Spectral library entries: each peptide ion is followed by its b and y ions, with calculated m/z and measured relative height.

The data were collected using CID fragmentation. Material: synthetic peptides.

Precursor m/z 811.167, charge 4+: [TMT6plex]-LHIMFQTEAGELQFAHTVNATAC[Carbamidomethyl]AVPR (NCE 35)
272.172 13 y2
297.202 8 b3++
301.658 4 y5++
343.254 6 b1
362.723 9 b4++
371.240 6 y3
387.700 5 y7++
432.887 1 y12+++
436.257 7 b5++
442.277 6 y4
456.566 2 y13+++
480.313 17 b2
500.286 35 b6++
505.589 5 y14+++
529.774 4 y10++
548.275 2 y15+++
550.810 10 b7++
580.298 3 y11++
585.970 6 y16+++
593.397 22 b3
602.308 35 y5
615.331 46 b8++
648.828 9 y12++
650.850 61 b9++
671.671 9 y19+++
673.345 28 y6
679.360 22 b10++
684.346 10 y13++
695.026 8 b16+++
714.685 6 y20+++
724.438 31 b4
728.708 19 b17+++
743.882 46 b11++
748.367 10 y21+++
757.880 19 y14++
761.731 11 b18+++
774.393 26 y7
791.053 70 y22+++
799.746 23 b19+++
800.424 15 b12++
821.910 8 y15++
823.425 40 b20+++
845.430 22 y8
857.107 29 b21+++
864.453 28 b13++
871.506 27 b5
878.452 19 y16++
880.786 10 b22+++
883.756 5 y24+++
921.451 10 y25+++
934.130 9 b23+++
937.987 10 b14++
942.973 15 y17++
957.809 28 b24+++
959.473 45 y9
967.137 10 y26+++
971.484 100 y18++
973.506 26 b15++
990.832 82 b25+++
999.565 22 b6
1007.002 84 y19++
1023.183 7 b26+++
1058.541 7 y10
1071.523 32 y20++
1092.559 8 b17++
1100.612 73 b7
1122.047 25 y21++
1142.093 17 b18++
1159.589 9 y11
1186.077 4 y22++
1199.115 4 b19++
1229.655 2 b8
1234.633 13 b20++
1259.611 8 y23++
1285.157 2 b21++
1296.648 6 y12
1300.692 2 b9
1320.676 6 b22++
1367.685 2 y13
1400.691 1 b23++
1450.203 1 y26++

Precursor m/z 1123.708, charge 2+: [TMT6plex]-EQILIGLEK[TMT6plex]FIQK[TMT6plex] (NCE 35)
359.213 10 b1
376.276 14 y1
487.271 43 b2
504.334 16 y2
600.355 47 b3
617.418 11 y3
625.897 1 y6++
682.439 2 y7++
710.950 14 y8++
713.440 83 b4
741.968 6 b9++
764.487 17 y4
767.492 8 y9++
815.503 12 b10++
824.034 11 y10++
826.524 54 b5
872.045 10 b11++
880.576 9 y11++
883.545 24 b6
936.074 38 b12++
944.605 27 y12++
996.629 14 b7
1125.672 3 b8
1250.787 20 y6
1363.871 12 y7
1420.893 100 y8
1482.930 11 b9
1533.977 32 y9
1629.998 13 b10
1647.061 24 y10
1743.082 15 b11
1760.145 8 y11
1871.141 11 b12
1888.204 5 y12

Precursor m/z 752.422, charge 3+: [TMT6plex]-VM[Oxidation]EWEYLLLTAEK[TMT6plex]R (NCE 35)
266.692 100 y2++
668.414 100 y9++
732.935 100 y10++
920.439 100 b5